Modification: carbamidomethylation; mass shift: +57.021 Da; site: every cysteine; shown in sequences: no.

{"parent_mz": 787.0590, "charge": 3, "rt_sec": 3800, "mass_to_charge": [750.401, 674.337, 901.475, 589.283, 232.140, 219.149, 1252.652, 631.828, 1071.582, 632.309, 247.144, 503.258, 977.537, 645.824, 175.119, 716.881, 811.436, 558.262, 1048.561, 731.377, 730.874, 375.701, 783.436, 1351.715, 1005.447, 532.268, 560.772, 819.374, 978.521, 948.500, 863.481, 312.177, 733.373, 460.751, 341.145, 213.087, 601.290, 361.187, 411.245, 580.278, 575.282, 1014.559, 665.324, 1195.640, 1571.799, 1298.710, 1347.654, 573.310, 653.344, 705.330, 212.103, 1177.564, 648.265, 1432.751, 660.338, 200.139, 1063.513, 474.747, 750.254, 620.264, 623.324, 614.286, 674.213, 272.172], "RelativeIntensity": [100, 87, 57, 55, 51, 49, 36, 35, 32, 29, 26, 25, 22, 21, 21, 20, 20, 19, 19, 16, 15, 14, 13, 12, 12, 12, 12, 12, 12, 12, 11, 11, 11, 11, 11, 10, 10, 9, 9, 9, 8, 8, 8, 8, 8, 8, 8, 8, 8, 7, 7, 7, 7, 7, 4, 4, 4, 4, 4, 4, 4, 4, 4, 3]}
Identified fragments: 175.119 y1 | 312.177 y2 | 411.245 y3 | 653.344 y5 | 750.401 y6 | 375.701 y6 2+ | 863.481 y7 | 977.537 y8 | 1048.561 y9 | 1195.640 y10 | 1252.652 y11 | 1351.715 y12 | 1571.799 y14 | 247.144 b2 | 361.187 b3 | 733.373 y6-NH3 | 219.149 a2 | 341.145 PDQ internal | 648.265 PDQSGY internal
Top hit: FVNPDQSGYVGFANLPNQVHR
Estimated probability: 0.99
Modified residues: none | Calculated mass: 2358.1505 Da | Precursor mass error: +2.0 ppm | Matched intensity: 35% | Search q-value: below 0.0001 | Order taken from the database: F1-V2, P4-S7, G8-Y9, N17-Q18

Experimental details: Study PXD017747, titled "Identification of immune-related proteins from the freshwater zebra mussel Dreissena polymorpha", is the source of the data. Biological source: Dreissena polymorpha. Protease for the digest: trypsin. Instrument | Q Exactive HF.